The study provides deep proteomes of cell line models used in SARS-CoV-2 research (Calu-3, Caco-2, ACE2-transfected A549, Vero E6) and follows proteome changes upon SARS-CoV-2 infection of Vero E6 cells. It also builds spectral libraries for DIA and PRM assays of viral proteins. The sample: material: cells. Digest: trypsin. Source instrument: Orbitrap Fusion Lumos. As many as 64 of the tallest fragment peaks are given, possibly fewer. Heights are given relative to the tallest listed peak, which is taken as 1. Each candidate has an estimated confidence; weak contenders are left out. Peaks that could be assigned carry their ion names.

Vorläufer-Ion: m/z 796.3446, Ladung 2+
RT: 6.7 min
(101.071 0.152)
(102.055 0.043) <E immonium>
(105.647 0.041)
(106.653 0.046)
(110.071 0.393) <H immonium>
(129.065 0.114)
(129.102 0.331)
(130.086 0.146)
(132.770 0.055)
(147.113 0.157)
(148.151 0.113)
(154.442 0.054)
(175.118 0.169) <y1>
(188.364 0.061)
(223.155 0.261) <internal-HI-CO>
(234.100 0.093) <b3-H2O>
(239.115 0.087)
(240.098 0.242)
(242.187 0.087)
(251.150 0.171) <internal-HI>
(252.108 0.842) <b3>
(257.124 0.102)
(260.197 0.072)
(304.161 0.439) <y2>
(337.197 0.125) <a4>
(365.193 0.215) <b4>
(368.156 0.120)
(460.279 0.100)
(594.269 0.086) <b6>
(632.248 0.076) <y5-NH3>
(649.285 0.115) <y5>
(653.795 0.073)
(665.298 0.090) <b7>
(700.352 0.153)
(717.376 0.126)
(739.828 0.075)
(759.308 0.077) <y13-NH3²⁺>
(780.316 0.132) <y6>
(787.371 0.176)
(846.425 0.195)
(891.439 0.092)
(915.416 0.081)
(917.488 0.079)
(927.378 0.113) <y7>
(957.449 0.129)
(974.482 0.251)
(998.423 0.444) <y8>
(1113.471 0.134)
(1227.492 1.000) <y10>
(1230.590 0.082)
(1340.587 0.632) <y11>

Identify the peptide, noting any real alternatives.
1. GGHINDAFMTEDER 99%

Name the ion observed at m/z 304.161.
The peak at m/z 304.161 is assigned to y2, which represents the last 2 residues (ER), charge 1+.

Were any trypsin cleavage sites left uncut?
Missed cleavages: none.